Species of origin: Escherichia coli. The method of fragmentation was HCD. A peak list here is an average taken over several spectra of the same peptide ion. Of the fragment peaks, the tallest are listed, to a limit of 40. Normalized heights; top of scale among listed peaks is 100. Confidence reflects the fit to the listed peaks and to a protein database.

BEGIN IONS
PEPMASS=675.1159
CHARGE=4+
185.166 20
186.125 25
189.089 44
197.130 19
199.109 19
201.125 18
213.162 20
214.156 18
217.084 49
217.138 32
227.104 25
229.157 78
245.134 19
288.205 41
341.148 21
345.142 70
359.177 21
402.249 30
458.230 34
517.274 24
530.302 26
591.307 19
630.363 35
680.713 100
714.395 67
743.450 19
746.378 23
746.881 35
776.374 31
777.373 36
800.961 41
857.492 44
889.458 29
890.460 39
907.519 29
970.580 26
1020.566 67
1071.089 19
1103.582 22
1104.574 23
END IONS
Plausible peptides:
  SEQLVTPENVTTKDGKINLLDLNR, 0.99
Modifications: none | Chemical formula: C115H197N33O41 | Monoisotopic mass: 2696.4345 Da | From protein: Dual-specificity RNA methyltransferase RlmN (rlmN, P36979) | Protein positions: 2-25 | Species: Escherichia coli | Stretches of unproven order: S1-E2, P7-E8, N9-V10, T11-K16, L22-R24
Assigned peaks:
- 185.166: internal-LV-CO
- 186.125: internal-GK
- 189.089: a_2
- 199.109: internal-TP
- 201.125: internal-VT
- 213.162: internal-LV
- 217.084: b_2
- 227.104: internal-PE
- 341.148: internal-PEN
- 345.142: b_3
- 402.249: y_3
- 458.230: b_4
- 517.274: y_4
- 630.363: y_5
- 680.713: y_18+++
- 743.450: y_6
- 800.961: y_14++
- 857.492: y_7
- 907.519: y_16++
- 970.580: y_8
- 1020.566: y_18++
- 1071.089: y_19++